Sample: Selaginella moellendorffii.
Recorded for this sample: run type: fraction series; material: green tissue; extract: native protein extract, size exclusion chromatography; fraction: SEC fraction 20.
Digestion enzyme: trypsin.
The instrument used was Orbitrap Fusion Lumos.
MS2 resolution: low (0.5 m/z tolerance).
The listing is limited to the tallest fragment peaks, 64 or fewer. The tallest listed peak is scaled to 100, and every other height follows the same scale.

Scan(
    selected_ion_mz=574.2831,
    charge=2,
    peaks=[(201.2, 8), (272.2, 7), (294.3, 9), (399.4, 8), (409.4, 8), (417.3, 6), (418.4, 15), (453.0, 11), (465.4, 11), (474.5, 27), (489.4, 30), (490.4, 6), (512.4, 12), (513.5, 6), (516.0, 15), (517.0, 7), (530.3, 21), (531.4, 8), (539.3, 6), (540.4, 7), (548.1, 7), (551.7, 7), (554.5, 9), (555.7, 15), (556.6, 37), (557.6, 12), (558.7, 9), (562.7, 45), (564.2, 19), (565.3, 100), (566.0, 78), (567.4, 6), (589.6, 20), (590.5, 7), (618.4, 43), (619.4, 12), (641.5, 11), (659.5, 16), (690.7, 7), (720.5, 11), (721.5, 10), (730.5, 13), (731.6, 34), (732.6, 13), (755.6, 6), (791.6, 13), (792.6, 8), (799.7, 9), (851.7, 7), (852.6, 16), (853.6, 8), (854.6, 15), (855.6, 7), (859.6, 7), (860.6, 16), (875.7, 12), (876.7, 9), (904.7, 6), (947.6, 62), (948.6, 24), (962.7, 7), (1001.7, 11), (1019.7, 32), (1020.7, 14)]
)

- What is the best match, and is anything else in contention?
  SLSELEAENR
Posterior probability: 99%

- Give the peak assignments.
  {"565.3": "precursor-H2O^2", "947.6": "y8", "618.4": "y5", "731.6": "y6", "489.4": "y4", "474.5": "y8^2", "948.6": "y8+i", "530.3": "b5", "860.6": "y7", "659.5": "b6", "418.4": "y3", "730.5": "b7", "732.6": "y6+i", "619.4": "y5+i", "512.4": "b5-H2O", "641.5": "b6-H2O", "531.4": "b5+i", "399.4": "b4-H2O", "201.2": "b2", "272.2": "y2-NH3", "859.6": "b8", "417.3": "b4", "490.4": "y4+i"}